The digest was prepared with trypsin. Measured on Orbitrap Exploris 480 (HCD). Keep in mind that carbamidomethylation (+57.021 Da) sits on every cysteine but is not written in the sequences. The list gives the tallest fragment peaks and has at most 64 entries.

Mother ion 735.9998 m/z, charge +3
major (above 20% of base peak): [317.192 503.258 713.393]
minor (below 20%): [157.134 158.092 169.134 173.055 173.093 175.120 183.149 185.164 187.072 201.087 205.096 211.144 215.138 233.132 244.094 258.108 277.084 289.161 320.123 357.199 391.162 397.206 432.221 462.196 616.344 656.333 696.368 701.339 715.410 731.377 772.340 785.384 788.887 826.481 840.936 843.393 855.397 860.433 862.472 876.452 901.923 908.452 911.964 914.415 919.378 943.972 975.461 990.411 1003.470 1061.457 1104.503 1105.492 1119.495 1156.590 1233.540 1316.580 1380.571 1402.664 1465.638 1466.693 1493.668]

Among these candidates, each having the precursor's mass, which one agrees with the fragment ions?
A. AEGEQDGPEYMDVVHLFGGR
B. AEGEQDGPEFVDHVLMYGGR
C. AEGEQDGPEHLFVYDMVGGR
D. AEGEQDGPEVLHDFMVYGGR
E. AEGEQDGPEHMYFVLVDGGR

E

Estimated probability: 0.99
Peak assignments:
  158.092 y1-NH3
  173.093 a2
  175.120 y1
  201.087 b2
  258.108 b3
  289.161 y3
  503.258 y5
  616.344 y6
  715.410 y7
  788.887 y14(2+)
  862.472 y8
  901.923 b16(2+)
  1003.470 y18(2+)
  1156.590 y10
Probable second peptide in the scan: DGFAALREDEEM[Oxidation]LPLADAAR/3 at m/z 736.02, with b2 173.055, y3 317.192, b3 320.123, b4 391.162, y4 432.221, b5 462.196, y7 713.393, y8 826.481, b8 860.433, b9 975.461, b10 1104.503, b11 1233.540, b12 1380.571, b13 1493.668